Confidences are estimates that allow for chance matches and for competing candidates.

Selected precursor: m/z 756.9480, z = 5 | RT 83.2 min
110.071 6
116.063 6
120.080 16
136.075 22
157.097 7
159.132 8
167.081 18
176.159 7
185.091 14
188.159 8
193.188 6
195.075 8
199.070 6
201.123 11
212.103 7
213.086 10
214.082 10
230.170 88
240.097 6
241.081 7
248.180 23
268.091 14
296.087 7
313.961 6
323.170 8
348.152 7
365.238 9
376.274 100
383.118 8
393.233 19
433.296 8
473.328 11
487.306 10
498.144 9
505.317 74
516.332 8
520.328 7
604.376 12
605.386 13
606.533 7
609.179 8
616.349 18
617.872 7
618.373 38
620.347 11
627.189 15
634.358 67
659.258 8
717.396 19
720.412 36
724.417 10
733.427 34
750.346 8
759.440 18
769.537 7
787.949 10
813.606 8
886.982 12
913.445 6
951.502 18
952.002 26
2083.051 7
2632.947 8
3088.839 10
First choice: (tmt)-YLVDGTK(tmt)PNAGS(ph)EEIS(ph)S(ph)EDDELVEEK(tmt), 0.85
Molecular formula: C144[13C]12H252N32[15N]3O66P3 | Precursor mass error: +1.9 ppm | Bonds covered: 10 of 25 | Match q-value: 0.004 | Protein: Protein AATF (AATF, Q9NY61) | Taxon: Homo sapiens | Observed mass: 3779.704 Da | Residues the ladder does not order: L2-V3, G5-K7, P8-A10, S12-L22
Peaks accounted for:
- y1, 376.274
- tag ion, 230.170
- y2, 505.317
- y3, 634.358
- b7++, 618.373
- b4, 720.412
- y4, 733.427
- b14-H3PO4++ iso1, 952.002
- imm. Y, 136.075
- b1, 393.233
- b10++, 759.440
- y3-H2O, 616.349
- b14-H3PO4++, 951.502
- b3, 605.386
- b13-H3PO4++, 886.982
- y2-H2O, 487.306
- b11++, 787.949
- a1, 365.238
- int(GTK(tmt)), 516.332
- int(PN), 212.103

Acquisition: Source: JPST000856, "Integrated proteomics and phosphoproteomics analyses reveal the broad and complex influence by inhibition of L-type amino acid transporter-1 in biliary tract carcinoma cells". Sample source (organism): Homo sapiens. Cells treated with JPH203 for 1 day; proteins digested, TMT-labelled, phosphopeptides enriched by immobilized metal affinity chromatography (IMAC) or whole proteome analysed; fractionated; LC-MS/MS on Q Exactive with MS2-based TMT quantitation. Experimental condition: strain: KKU-100; material: biliary tract cancer cells; extract: IMAC phosphopeptide enrichment. The proteins were cleaved with trypsin. Spectra were acquired on Q Exactive.